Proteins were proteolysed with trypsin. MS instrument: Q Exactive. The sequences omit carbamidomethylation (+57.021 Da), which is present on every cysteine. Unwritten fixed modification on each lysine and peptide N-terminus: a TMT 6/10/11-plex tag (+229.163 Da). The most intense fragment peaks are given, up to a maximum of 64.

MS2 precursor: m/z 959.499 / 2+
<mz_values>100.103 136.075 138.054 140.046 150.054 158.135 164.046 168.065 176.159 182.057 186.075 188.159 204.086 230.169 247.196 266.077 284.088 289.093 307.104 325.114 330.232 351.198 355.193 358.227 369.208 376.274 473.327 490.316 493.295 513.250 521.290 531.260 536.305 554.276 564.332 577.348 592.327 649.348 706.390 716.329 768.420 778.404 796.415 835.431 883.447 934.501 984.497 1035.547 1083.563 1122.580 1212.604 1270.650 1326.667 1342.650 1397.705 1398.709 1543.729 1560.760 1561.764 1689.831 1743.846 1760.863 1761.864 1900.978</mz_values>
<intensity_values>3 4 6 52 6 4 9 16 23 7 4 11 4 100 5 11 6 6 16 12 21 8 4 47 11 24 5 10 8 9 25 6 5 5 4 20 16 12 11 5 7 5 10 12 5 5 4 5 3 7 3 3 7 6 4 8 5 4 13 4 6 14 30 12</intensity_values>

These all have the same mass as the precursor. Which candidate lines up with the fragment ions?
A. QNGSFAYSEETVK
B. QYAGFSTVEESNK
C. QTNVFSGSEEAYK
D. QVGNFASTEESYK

Candidate B. Count of matched b and y ions: 3 for A, 20 for B, 3 for C and 3 for D.

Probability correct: 99%
Marked peaks: cleaved tag (230.17), b1 (358.23), b2 (521.29), y1 (376.27), a1 (330.23), y3 (577.35), b3 (592.33), y5 (835.43), b4 (649.35), y4 (706.39), y2 (490.32), b5 (796.42), a2 (493.30), y8 (1122.58), y10 (1326.67), a5 (768.42), y6 (934.50), y12-17 (1543.73), b6 (883.45), b5-18 (778.40), y7 (1035.55), b7 (984.50), y12 (1560.76), a3 (564.33), y11 (1397.71), imm. Y (136.08), b9 (1212.60), b8 (1083.56)